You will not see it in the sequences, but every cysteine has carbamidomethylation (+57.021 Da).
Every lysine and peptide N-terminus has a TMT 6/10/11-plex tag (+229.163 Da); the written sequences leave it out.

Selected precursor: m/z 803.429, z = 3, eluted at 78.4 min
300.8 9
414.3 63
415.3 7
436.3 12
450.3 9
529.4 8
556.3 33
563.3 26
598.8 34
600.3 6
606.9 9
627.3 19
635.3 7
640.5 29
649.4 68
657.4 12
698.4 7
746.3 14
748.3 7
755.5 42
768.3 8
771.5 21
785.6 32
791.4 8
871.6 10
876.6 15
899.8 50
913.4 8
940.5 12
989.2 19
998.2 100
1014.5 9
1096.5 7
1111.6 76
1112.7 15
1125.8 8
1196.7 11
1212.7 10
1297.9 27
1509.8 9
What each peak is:
300.8: b3 2+
414.3: y4
415.3: y4 iso1
450.3: b6 2+
529.4: y5
556.3: y10 2+
563.3: b8 2+
598.8: b9 2+
600.3: b3
606.9: y11 2+
640.5: b10-H2O 2+ or y6-NH3
649.4: b10 2+
657.4: y6
748.3: b12 2+
755.5: y14 2+
785.6: y7
871.6: a6
876.6: b14 2+
899.8: b6
913.4: y8
940.5: b15 2+
989.2: b16-H2O 2+
998.2: b16 2+
1014.5: y9
1111.6: y10
1112.7: y10 iso1
1125.8: b8
1196.7: b9
1212.7: y11
1297.9: b10
1509.8: y14
Possible peptides:
* RVDVSIPEATPTQQQDPAAR	very high
Molecular formula: C99[13C]4H171N30[15N]O35 | Calculated mass: 2407.2658 Da | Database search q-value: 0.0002 | Source protein: BTB domain-containing protein (PAPYR_4962, A0ABQ8UIV8) | Organism: Paratrimastix pyriformis | Precursor neutral mass: 2407.265 Da

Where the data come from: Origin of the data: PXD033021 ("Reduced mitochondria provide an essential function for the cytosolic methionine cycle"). Source organism: Paratrimastix pyriformis. The sample: material: cells; tmt channels: differential centrifugation subcellular fractions (LOPIT). The proteins had been digested by trypsin. The mass spectrometer used was Orbitrap Fusion, with CID as the fragmentation method. The fragment scans are low resolution (about ±0.5 m/z).